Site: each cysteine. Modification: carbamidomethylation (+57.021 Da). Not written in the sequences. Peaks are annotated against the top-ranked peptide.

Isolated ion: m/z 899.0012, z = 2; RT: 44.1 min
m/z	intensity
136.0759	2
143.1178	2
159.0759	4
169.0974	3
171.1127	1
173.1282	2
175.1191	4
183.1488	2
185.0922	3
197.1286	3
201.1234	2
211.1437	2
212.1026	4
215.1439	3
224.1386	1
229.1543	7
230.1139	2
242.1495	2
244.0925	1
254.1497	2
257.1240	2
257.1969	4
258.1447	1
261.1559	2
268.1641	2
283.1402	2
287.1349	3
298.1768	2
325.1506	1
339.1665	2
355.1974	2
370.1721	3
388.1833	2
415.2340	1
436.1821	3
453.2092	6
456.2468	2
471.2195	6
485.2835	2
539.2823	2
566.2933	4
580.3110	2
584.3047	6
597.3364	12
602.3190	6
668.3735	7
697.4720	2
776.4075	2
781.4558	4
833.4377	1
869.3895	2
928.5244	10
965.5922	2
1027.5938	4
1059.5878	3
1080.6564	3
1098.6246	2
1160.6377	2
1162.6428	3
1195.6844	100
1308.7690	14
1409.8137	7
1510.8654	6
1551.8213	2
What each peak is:
143.1178 → int(AV-CO)
159.0759 → b2
169.0974 → int(PA)
171.1127 → int(AV)
183.1488 → int(LP-CO)
211.1437 → int(LP)
212.1026 → int(QT-H2O)
230.1139 → int(QT)
268.1641 → int(PAV)
287.1349 → b3
370.1721 → b4-H2O
388.1833 → b4
415.2340 → int(PAVF)
471.2195 → b5-H2O
580.3110 → y5-NH3
584.3047 → b6-H2O
597.3364 → y5
602.3190 → b6
668.3735 → y6
781.4558 → y7
928.5244 → y8
1027.5938 → y9
1098.6246 → y10
1195.6844 → y11
1308.7690 → y12
1409.8137 → y13
1510.8654 → y14
Matches:
* SAQTTLPAVFLAPIRPD (prob. 99%)
Modified residues: none | Molecular formula: C82H133N21O24 | Cleavages seen: 11 of 16 | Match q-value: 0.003 | Termini: one end was not made by the enzyme | Order not shown by the fragments: S1-A2, P13-D17

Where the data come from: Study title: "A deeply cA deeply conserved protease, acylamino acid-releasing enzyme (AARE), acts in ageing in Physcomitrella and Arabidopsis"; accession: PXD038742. The sample: organism: Physcomitrella patens. Proteolysis: trypsin. Measurements were performed with Q Exactive as the instrument.